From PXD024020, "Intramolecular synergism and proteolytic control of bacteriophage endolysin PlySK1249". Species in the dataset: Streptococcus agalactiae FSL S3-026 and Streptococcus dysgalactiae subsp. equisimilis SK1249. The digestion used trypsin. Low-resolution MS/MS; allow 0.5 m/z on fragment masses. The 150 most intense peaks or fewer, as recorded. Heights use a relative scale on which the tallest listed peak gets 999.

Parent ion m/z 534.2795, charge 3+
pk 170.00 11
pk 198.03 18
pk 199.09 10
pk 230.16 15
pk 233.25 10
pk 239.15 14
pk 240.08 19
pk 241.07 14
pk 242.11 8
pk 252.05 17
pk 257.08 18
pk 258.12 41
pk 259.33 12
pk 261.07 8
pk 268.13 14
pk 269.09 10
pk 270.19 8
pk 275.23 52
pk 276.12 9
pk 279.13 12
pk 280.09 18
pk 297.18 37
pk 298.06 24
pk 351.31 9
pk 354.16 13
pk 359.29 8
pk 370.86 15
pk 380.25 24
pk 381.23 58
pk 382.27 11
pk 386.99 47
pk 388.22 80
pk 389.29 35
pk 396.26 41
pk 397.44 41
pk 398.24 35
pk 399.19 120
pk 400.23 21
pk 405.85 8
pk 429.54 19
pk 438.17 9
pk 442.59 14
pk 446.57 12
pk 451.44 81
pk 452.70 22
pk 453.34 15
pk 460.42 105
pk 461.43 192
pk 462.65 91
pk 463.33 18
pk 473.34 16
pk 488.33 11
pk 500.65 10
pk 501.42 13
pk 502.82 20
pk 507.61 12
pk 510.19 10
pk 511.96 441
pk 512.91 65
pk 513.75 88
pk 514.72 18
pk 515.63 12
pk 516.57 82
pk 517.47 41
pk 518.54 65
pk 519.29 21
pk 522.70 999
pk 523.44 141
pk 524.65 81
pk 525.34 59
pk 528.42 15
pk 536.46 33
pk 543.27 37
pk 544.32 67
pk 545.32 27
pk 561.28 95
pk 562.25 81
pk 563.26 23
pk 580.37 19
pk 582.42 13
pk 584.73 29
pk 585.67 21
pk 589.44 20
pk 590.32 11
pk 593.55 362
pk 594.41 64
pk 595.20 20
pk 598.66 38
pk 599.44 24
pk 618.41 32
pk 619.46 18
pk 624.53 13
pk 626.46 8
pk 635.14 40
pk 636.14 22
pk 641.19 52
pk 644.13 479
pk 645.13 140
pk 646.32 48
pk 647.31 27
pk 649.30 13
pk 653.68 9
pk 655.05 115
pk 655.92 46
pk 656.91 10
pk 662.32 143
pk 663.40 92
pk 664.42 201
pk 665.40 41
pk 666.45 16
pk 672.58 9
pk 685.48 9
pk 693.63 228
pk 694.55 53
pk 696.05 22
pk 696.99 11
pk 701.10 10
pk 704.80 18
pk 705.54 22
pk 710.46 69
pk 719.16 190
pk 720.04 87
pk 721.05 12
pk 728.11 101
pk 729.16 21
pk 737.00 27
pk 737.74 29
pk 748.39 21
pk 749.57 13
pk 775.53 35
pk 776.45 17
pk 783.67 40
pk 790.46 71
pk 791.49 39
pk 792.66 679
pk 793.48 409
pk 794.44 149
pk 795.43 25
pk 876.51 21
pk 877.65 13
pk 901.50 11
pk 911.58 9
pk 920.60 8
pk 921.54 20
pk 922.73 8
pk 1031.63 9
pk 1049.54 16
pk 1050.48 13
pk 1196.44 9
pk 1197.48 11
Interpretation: QSVTYTKEEFIQK
Match confidence: 0.99
Mods: none
Molecular formula: C72H113N17O24
Calculated monoisotopic mass: 1599.8144 Da
Precursor error: +1.4 ppm
Cleavages seen: 8 of 12
Peak annotations:
  275.23 y2
  664.42 y5
  921.54 y7
  461.43 y7^2
  511.96 y8^2
  593.55 y9^2
  644.13 y10^2
  693.63 y11^2
  737.00 y12^2
  258.12 y2-NH3
  297.18 b3-H2O
  399.19 b4-NH3
  561.28 b5-H2O
  662.32 b6-H2O
  790.46 b7-H2O
  460.42 b8-H2O^2
  655.05 b11-H2O^2
  728.11 b12^2 or y12-H2O^2
  400.23 b4-NH3 13C
  665.40 y5 13C
  791.49 b7-H2O 13C
  922.73 y7 13C